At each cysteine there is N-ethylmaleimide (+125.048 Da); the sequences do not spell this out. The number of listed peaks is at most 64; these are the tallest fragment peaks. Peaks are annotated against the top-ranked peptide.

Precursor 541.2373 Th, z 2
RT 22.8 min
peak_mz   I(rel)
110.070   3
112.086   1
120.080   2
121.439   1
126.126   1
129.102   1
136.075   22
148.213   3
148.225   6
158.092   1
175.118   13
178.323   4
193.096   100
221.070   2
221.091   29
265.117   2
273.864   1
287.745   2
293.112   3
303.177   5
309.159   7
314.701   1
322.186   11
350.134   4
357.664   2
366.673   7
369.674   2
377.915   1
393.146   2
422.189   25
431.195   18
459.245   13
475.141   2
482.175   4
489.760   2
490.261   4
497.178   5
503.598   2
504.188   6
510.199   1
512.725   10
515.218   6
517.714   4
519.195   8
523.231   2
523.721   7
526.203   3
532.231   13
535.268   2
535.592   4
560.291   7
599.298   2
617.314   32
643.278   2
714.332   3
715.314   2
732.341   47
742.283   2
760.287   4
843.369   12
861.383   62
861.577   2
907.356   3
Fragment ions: y1 +R at 175.118 | y2 +F at 322.186 | y3 +H at 459.245 | y4 +T at 560.291 | y5 +G at 617.314 | y5²⁺ at 309.159 | y6 +D at 732.341 | y6²⁺ at 366.673 | y7 +E at 861.383 | y7²⁺ at 431.195 | y8²⁺ +Y at 512.725 | b2 +GY at 221.091 | b3 +E at 350.134 | b7 at 760.287 | b8 +F at 907.356 | y1-NH3 at 158.092 | y5-H2O at 599.298 | y6-H2O at 714.332 | y6-NH3 at 715.314 | y6-H2O²⁺ at 357.664 | y7-H2O at 843.369 | y7-H2O²⁺ at 422.189 | b7-H2O at 742.283 | a2 at 193.096 | precursor-H2O²⁺ at 532.231 | YE-CO internal at 265.117 | YE internal at 293.112 | H immonium at 110.070 | R-NH3 immonium at 112.086 | F immonium at 120.080 | Y immonium at 136.075
Sequence: GYEDGTHFR
Confidence in the match: 99%
Lower-ranked matches: nothing close
Modified residues: none
Molecular formula: C47H64N14O16
Source protein: FGENESH: predicted gene_3.226 protein (FGENESH: predicted gene_3.226, A0A0K3C872)
Order taken from the database: none

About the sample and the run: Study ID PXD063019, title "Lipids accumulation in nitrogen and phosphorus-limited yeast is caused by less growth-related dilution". Species listed for the study: Yarrowia lipolytica and Rhodotorula toruloides. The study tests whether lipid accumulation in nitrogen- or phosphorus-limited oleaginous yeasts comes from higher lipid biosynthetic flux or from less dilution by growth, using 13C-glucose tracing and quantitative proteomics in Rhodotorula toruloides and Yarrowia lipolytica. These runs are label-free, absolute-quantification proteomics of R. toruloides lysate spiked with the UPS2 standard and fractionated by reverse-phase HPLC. Enzyme used for proteolysis: trypsin. Ion dissociation was performed by HCD.